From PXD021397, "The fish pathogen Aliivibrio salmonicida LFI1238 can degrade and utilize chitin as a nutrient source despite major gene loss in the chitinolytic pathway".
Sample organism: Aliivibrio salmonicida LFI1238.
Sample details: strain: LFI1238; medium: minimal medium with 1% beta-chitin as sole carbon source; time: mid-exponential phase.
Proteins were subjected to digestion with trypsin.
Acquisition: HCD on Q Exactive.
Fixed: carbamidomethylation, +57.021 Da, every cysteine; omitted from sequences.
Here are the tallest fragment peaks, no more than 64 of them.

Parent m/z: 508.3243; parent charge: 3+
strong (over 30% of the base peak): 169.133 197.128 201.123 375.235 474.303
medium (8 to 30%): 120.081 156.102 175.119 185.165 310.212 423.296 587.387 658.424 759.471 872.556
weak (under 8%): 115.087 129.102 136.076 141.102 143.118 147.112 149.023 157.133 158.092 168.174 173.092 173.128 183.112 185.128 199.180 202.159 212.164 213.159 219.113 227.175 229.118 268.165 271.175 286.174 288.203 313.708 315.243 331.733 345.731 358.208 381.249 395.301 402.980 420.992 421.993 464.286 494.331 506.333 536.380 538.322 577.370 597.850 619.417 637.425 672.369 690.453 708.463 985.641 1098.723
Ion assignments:
mz,ion
157.133,int. AL-CO
158.092,y1-NH3
169.133,int. PV-CO
173.092,int. TA
175.119,y1
185.128,int. AL
185.165,int. VI-CO
197.128,int. PV
199.180,int. IL-CO
201.123,a2
213.159,int. VI
227.175,int. IL
229.118,b2
268.165,int. LTA-H2O
271.175,y2-NH3
286.174,int. LTA
288.203,y2
310.212,int. IPV
358.208,y3-NH3
375.235,y3
423.296,int. IPVI
474.303,y4
536.380,int. PVILL
538.322,b5
587.387,y5
637.425,int. PVILLT
658.424,y6
759.471,y7
872.556,y8
985.641,y9
1098.723,y10
Shortlist:
1. DIPVILLTALVSIR	0.99
Modifications: none; Molecular formula: C71H127N17O19; Theoretical neutral mass: 1521.9494 Da; Precursor error: +1.1 ppm; Bond coverage: 11 of 13; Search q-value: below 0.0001; From protein: Transcriptional regulator, response regulator (VSAL_II0650, B6ERS0); Position in protein: 53-66; Protein's organism: Aliivibrio salmonicida; Observed mass: 1521.951 Da